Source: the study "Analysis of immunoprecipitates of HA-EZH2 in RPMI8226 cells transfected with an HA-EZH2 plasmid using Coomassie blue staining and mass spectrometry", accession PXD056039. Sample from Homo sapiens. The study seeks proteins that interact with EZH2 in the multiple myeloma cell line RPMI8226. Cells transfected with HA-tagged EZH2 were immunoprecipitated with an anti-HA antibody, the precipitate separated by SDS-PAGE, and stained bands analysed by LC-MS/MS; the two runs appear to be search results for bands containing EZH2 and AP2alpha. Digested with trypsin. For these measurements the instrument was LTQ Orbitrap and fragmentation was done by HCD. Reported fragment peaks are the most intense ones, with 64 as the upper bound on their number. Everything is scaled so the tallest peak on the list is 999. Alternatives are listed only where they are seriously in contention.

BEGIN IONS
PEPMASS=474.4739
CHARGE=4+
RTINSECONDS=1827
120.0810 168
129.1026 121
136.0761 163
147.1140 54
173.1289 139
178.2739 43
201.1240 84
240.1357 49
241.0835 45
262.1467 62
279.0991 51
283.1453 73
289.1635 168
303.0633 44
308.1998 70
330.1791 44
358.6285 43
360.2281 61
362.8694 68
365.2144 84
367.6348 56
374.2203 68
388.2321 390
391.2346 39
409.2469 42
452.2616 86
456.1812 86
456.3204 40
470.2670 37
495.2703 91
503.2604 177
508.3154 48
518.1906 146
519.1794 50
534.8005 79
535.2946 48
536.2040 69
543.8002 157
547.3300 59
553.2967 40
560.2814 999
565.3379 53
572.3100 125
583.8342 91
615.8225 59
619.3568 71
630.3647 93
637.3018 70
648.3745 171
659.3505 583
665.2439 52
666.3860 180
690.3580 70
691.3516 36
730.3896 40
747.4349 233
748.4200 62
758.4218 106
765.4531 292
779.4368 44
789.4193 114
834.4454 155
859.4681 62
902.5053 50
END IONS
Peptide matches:
  QEYDESGPSIVHRKCF, very strong
Mods: none
Formula: C82H123N23O27S
Calculated monoisotopic mass: 1893.8679 Da
Precursor mass error: -0.8 ppm
Measured neutral mass: 1893.866 Da
Stretches of unproven order: Q1-D4, R13-F16
Peak assignments: [(120.0810, "imm(F)"), (136.0761, "imm(Y)"), (241.0835, "b2-17"), (362.8694, "y9^3"), (495.2703, "y8^2"), (518.1906, "b4-18"), (519.1794, "b4-17"), (534.8005, "y9-18^2"), (535.2946, "y9-17^2"), (536.2040, "b4"), (543.8002, "y9^2"), (553.2967, "y4"), (572.3100, "y10^2"), (615.8225, "y11^2"), (665.2439, "b5"), (690.3580, "y5"), (789.4193, "y6"), (902.5053, "y7")]